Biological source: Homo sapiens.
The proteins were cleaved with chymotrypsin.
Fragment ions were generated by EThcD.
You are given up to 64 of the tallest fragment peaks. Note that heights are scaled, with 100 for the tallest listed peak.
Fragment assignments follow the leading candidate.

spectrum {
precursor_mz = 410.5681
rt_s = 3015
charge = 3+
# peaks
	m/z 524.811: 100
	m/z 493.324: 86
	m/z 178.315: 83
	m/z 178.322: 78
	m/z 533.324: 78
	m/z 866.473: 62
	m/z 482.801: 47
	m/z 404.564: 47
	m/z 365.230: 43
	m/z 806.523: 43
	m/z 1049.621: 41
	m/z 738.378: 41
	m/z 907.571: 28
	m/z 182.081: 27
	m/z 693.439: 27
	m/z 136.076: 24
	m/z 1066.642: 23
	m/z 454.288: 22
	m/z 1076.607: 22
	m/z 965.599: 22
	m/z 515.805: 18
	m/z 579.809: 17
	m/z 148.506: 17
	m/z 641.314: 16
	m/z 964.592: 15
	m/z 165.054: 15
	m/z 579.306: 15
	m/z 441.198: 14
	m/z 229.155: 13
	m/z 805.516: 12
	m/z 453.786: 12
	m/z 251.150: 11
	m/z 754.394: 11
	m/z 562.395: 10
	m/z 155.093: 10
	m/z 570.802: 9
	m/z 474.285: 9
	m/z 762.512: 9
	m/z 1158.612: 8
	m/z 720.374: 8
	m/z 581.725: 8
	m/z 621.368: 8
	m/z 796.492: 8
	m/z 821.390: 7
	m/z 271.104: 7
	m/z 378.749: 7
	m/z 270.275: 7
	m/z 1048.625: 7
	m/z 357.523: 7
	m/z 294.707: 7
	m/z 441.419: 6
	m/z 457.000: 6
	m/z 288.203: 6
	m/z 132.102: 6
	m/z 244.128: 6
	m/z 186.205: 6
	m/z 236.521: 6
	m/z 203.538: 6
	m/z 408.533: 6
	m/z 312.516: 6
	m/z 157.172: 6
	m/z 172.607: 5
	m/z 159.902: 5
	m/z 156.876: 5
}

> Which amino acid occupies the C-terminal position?
Residue: tyrosine (Y).

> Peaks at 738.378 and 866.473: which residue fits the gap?
Here the gap is 128.095, a match for lysine (K) with its residue mass of 128.095.

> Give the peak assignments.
{"y1+ +Y": 182.081, "y4+ +TGT": 441.198, "y6+ +SI": 641.314, "y7+ +L": 754.394, "z7+": 738.378, "z8+ +K": 866.473, "z10+ +LP": 1076.607, "b2+ +HL": 251.150, "b9++": 474.285, "b10++ +T": 524.811, "c1+ +H": 155.093, "c3+ +LP": 365.230, "c4+ +K": 493.324, "c6+ +LS": 693.439, "c7+ +I": 806.523, "c8+ +T": 907.571, "c8++": 454.288, "c9+ +G": 964.592, "c9++": 482.801, "c10++ +T": 533.324, "b10-H2O++": 515.805, "c7-H+": 805.516, "precursor-H2O+++": 404.564, "immonium Y": 136.076}

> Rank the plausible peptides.
HLPKLSITGTY
Match probability: 0.99

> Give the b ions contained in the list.
b2, b9 and b10.